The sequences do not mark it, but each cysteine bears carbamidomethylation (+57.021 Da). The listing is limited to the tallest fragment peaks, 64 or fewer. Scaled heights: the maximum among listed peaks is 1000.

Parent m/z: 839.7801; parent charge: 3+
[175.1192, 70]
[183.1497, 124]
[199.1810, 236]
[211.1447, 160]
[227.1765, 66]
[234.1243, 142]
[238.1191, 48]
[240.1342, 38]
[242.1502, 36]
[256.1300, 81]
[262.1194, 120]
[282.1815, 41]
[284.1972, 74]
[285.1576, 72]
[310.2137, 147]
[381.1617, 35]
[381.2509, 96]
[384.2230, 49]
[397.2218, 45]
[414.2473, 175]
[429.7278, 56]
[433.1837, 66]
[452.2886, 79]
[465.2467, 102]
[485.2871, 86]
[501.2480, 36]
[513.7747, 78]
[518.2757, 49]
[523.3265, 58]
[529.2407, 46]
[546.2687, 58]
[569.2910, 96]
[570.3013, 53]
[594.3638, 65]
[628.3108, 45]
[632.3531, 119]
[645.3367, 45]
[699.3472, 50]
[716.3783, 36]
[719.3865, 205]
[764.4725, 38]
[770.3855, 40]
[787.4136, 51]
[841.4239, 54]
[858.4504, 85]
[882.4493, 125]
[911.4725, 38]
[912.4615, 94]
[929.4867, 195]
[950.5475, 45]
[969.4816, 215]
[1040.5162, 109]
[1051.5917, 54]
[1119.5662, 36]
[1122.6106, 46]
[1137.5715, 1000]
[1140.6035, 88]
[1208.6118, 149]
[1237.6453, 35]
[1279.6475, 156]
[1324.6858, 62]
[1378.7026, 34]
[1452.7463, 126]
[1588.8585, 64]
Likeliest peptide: NFNGLVAAAAPLVAAPASYSFAPAAR
Estimated confidence: confident, 99%
Could also be: none
Molecular formula: C116H177N31O32 | Error: +0.3 ppm | Share of listed intensity explained: 79% | Backbone bonds with an ion: 19 of 25 | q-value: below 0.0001 | From protein: Putative cuticle protein (BmorCPH21, C0H6H7) | Protein positions: 61-86 | Taxon: Bombyx mori | Precursor neutral mass: 2516.318 Da
Annotated peaks: 1137.5715 (y11) | 969.4816 (y9) | 719.3865 (y7) | 929.4867 (b10) | 414.2473 (y4) | 211.1447 (PL internal) | 1279.6475 (y13) | 1208.6118 (y12) | 310.2137 (PLV internal) | 234.1243 (a2) | 882.4493 (y8) | 183.1497 (PL-CO internal) | 262.1194 (b2) | 632.3531 (y6) | 1040.5162 (y10) | 381.2509 (APLV internal) | 569.2910 (y11^2+) | 912.4615 (b10-NH3) | 485.2871 (y5) | 858.4504 (b9) | 256.1300 (PAS internal) | 452.2886 (PLVAA internal) | 284.1972 (LVA internal) | 285.1576 (NGL internal) | 175.1192 (y1) | 433.1837 (b4) | 1588.8585 (y16) | 546.2687 (b5) | 841.4239 (b9-NH3) | 787.4136 (b8) | 699.3472 (b7-NH3) | 518.2757 (a5) | 384.2230 (NGLV internal) | 238.1191 (PAS-H2O internal) | 529.2407 (b5-NH3) | 397.2218 (y4-NH3) | 645.3367 (b6) | 628.3108 (b6-NH3) | 282.1815 (APL internal) | 770.3855 (b8-NH3) | 911.4725 (b10-H2O) | 240.1342 (AAP internal) | 242.1502 (VAA internal) | 1119.5662 (y11-H2O) | 716.3783 (b7)

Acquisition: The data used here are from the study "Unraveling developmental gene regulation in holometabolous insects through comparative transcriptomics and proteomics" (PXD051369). The biological source of the sample is Bombyx mori. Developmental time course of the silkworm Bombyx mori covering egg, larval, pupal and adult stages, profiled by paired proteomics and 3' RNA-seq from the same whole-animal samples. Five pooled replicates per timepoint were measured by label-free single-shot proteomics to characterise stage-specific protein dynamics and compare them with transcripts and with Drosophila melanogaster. Protease used: trypsin. Data were collected with HCD fragmentation on Orbitrap Exploris 480.